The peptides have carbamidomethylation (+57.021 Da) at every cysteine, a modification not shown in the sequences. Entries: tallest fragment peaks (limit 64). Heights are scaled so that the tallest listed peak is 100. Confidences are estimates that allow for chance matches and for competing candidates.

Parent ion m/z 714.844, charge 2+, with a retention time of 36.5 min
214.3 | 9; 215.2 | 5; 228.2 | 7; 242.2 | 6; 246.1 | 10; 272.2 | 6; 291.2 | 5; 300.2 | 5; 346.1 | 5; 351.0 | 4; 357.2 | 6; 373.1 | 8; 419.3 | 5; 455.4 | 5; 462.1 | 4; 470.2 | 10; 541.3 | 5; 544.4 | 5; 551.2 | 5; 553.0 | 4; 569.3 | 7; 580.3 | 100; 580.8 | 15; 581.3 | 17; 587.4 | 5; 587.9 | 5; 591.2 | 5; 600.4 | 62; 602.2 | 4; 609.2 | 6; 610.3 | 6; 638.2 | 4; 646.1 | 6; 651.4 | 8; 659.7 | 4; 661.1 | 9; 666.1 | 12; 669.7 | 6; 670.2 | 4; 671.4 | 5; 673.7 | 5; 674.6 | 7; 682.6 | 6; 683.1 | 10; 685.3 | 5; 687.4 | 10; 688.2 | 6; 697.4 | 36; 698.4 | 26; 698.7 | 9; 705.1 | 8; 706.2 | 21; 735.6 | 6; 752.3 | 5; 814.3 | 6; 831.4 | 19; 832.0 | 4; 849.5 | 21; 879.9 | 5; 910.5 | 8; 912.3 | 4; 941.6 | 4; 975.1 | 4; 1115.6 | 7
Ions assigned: 272.2 is y2+ +PR | 580.3 is y5+ +PPN | 651.4 is y6+ +A | 752.3 is y7+ +T | 910.5 is y9+ +SA | 462.1 is b5+ | 849.5 is b10+ | 831.4 is b10-H2O+ | 706.2 is precursor-H2O++
Rank 1: SGGM(ox)IGSATAPPNPR
Chance of being right: 99%
Calculated mass: 1427.6827 Da | Explained intensity: 29% | Cleavages seen: 6 of 14 | Organism: Prymnesium parvum | Measured neutral mass: 1427.673 Da | Stretches of unproven order: S1-I5, S7-A8, P11-N13, P14-R15

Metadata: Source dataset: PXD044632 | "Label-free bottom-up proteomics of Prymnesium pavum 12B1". The biological source of the sample is Prymnesium parvum. The sample: strain: 12B1; material: lyophilized cell pellet; extract: tryptic peptides (urea/SDS lysate). The protease here was trypsin. Acquisition details: instrument Orbitrap Fusion, fragmentation CID. Fragment m/z values are accurate only to about 0.5.